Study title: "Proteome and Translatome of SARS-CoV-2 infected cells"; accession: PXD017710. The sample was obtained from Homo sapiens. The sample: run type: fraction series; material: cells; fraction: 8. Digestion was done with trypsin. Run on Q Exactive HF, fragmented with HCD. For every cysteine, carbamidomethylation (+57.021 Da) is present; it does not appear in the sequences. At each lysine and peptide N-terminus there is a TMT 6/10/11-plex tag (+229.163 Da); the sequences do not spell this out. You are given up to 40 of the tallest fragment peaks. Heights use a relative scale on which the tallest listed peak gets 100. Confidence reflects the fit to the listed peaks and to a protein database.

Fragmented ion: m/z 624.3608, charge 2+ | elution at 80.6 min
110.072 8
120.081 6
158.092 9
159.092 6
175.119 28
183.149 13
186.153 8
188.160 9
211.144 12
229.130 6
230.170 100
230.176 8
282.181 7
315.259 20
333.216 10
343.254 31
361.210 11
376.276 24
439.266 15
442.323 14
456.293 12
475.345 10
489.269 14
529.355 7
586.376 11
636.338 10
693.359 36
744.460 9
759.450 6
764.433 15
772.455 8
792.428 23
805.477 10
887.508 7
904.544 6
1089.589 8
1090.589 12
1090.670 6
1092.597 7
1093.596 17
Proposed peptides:
1. MQFGVPLAR | 99%
PTMs: only the fixed ones
Precursor error: +0.9 ppm
Matched intensity: 55%
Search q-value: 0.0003
Source protein: Glutaryl-CoA dehydrogenase, mitochondrial (GCDH, Q92947)
Organism: Homo sapiens
Order not fixed by the main ion series: P6-A8
Annotated peaks:
m/z 120.081: imm. F
m/z 158.092: y1-17
m/z 175.119: y1
m/z 229.130: y2-17
m/z 230.170: intact tag
m/z 282.181: int PLA
m/z 333.216: a1
m/z 361.210: b1
m/z 439.266: y4-17
m/z 456.293: y4
m/z 489.269: b2
m/z 636.338: b3
m/z 693.359: b4
m/z 759.450: y7
m/z 764.433: a5
m/z 792.428: b5
m/z 887.508: y8